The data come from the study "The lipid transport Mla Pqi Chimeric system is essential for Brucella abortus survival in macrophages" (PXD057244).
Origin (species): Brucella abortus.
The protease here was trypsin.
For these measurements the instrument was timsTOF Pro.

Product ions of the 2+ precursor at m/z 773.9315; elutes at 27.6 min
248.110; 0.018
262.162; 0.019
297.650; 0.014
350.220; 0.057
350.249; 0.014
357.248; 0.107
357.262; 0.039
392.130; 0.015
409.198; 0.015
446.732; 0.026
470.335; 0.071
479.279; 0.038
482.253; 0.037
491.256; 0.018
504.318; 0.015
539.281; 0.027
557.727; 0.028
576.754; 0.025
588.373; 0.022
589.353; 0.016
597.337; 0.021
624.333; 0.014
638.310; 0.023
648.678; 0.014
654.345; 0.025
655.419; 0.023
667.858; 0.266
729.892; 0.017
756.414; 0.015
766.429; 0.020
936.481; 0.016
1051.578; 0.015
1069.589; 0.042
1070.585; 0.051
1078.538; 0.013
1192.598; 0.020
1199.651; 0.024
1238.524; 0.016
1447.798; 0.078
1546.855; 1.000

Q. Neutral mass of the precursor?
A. Neutral mass = 2 × (m/z − 1.00728) = 1545.848 Da.

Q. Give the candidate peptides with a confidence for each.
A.
#1 VIHQGEEVANLPIK (very strong, 99%)

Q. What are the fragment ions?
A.
mz,ion
357.248,y3
470.335,y4
655.419,y6
1069.589,y10
667.858,y12 2+
1447.798,y13
350.220,b3
446.732,b8 2+
482.253,b9 2+
1051.578,y10-H2O
1546.855,precursor
1070.585,y10 isotope

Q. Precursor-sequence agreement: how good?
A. The calculated m/z comes out at 773.9330, for an error of -2.0 ppm.